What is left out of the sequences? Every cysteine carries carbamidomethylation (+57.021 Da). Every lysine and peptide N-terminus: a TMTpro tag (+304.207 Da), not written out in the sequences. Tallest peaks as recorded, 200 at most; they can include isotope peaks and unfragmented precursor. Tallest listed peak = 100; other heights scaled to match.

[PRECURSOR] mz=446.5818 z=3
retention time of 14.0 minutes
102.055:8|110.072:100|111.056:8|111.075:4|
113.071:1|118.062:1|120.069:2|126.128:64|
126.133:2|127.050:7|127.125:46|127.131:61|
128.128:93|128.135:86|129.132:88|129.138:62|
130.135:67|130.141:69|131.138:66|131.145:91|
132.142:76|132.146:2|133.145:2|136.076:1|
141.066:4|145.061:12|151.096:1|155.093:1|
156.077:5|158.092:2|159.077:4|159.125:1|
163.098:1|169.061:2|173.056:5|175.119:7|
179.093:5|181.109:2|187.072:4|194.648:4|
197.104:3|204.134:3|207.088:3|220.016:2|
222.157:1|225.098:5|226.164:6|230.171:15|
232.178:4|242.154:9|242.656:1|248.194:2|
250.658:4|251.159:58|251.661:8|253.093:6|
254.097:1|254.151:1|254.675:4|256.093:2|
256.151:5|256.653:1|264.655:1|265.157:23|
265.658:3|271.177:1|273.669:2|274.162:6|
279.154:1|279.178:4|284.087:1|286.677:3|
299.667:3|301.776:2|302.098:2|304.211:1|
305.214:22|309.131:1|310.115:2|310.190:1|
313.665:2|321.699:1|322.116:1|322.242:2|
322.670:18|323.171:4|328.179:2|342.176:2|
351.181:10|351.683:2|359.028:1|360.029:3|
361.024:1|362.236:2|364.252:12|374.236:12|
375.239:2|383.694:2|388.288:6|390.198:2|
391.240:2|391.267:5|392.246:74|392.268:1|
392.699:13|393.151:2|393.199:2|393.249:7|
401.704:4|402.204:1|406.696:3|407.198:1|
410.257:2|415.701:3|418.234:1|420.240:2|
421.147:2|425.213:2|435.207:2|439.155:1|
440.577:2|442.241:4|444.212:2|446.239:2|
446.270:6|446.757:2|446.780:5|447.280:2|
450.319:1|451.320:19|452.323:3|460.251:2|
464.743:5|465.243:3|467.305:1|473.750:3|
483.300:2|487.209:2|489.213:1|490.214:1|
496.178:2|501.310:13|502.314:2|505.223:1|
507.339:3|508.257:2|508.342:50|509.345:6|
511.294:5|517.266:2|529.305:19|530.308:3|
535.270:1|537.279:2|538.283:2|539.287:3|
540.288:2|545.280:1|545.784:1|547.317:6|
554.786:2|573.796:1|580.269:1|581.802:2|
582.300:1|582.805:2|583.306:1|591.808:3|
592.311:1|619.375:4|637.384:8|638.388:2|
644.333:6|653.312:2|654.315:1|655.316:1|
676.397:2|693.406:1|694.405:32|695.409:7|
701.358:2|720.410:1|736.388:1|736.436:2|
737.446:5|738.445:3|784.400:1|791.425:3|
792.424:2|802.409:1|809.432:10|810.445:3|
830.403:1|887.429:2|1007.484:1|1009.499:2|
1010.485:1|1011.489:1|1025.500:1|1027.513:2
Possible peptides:
#1 SHDGEGK | near certain
Precursor error: +0.3 ppm | Intensity explained: 79% | Backbone bonds with an ion: 6 of 6 | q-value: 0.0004 | Species: Arabidopsis thaliana | Observed mass: 1336.724 Da | Order taken from the database: none
Matched peaks:
m/z 110.072: imm(H)
m/z 128.128: reporter ion
m/z 131.145: reporter ion
m/z 129.132: reporter ion
m/z 128.135: reporter ion
m/z 132.142: reporter ion
m/z 392.246: b1
m/z 130.141: reporter ion
m/z 130.135: reporter ion
m/z 131.138: reporter ion
m/z 126.128: reporter ion
m/z 129.138: reporter ion
m/z 127.131: reporter ion
m/z 508.342: y2
m/z 127.125: reporter ion
m/z 694.405: y4
m/z 265.157: b2++
m/z 305.214: cleaved tag
m/z 529.305: b2
m/z 451.320: y1
m/z 322.670: b3++
m/z 501.310: a2
m/z 145.061: internal DG-CO
m/z 364.252: a1
m/z 351.181: b4++
m/z 809.432: y5
m/z 102.055: imm(E)
m/z 637.384: y3
m/z 695.409: y4 isotope
m/z 644.333: b3
m/z 509.345: y2 isotope
m/z 253.093: internal HD
m/z 226.164: y1++
m/z 173.056: internal DG
m/z 511.294: b2-H2O
m/z 225.098: internal HD-CO
m/z 256.151: b2-H2O++
m/z 464.743: y6-H2O++
m/z 323.171: b3++ isotope
m/z 619.375: y3-H2O
m/z 187.072: internal GE
m/z 159.077: internal GE-CO
m/z 254.675: y2++
m/z 111.075: imm(H) isotope
m/z 791.425: y5-H2O
m/z 415.701: b5++
m/z 265.658: b2++ isotope
m/z 473.750: y6++
m/z 530.308: b2 isotope
m/z 465.243: y6-H2O++ isotope
m/z 406.696: b5-H2O++
m/z 452.323: y1 isotope
m/z 676.397: y4-H2O
m/z 701.358: b4
m/z 342.176: b4-H2O++
m/z 169.061: internal GE-H2O
m/z 132.146: reporter ion
m/z 302.098: internal DGE
m/z 351.683: b4++ isotope
m/z 435.207: b6-H2O++
m/z 638.388: y3 isotope
m/z 310.115: internal HDG
m/z 502.314: a2 isotope
m/z 133.145: reporter ion
m/z 444.212: b6++
m/z 313.665: b3-H2O++
m/z 440.577: parent-H2O+++
m/z 126.133: reporter ion
m/z 792.424: y5-H2O isotope
m/z 439.155: internal HDGE
m/z 310.190: y3-H2O++
m/z 254.097: internal HD isotope
m/z 830.403: b5
m/z 407.198: b5-H2O++ isotope
m/z 284.087: internal DGE-H2O
m/z 256.653: b2-H2O++ isotope

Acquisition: The sample originates from Arabidopsis thaliana. Sample conditions: material: seedlings; medium: MS solid medium. Enzyme used for proteolysis: trypsin. Mass spectrometer: Q Exactive HF. Fragmentation method: HCD.